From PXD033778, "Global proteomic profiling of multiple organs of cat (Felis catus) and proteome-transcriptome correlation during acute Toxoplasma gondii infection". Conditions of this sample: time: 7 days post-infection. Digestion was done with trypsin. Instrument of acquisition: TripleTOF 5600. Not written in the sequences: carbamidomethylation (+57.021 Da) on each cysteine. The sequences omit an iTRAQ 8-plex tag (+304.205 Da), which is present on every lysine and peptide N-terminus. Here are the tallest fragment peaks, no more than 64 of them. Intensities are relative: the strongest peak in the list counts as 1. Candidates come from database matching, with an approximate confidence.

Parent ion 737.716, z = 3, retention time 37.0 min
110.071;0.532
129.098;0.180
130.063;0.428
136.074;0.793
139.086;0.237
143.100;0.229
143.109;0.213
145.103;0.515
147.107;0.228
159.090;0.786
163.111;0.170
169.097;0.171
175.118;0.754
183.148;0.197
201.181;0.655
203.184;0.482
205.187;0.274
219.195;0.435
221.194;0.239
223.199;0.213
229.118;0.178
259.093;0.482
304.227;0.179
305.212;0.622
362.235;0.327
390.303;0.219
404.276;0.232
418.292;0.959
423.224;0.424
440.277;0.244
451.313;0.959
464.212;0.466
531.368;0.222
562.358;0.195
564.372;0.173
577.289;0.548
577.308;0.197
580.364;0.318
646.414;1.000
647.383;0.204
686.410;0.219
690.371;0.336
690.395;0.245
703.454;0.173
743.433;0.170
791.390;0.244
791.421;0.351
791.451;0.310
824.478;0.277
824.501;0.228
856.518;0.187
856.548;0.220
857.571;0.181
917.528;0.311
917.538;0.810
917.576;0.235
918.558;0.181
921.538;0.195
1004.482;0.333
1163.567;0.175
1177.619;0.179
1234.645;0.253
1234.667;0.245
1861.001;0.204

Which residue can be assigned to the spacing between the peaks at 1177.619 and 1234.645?
A gap of 57.026 fits glycine (G), residue mass 57.021.

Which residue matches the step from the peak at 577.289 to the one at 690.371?
The peaks are 113.082 apart, matching leucine or isoleucine (L/I) with residue mass 113.084.

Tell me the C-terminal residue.
Arginine, i.e. R.

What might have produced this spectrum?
{"RELVDMEGWTLLSSDR": "very high"}

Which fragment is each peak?
175.118 y1 +R; 464.212 y4 +SSD; 577.289 y5 +L; 690.371 y6 +L; 791.421 y7 +T; 1163.567 y10 +EGW; 703.454 b3 +REL; 917.538 b5 +VD; 1177.619 b7 +ME; 1234.645 b8 +G; 686.410 b3-NH3; 562.358 a2; 159.090 W immonium; 305.212 intact tag

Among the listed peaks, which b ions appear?
b3, b5, b7 and b8.

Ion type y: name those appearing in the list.
y1, y4, y5, y6, y7 and y10.

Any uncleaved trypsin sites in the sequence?
Uncut after R1; total 1.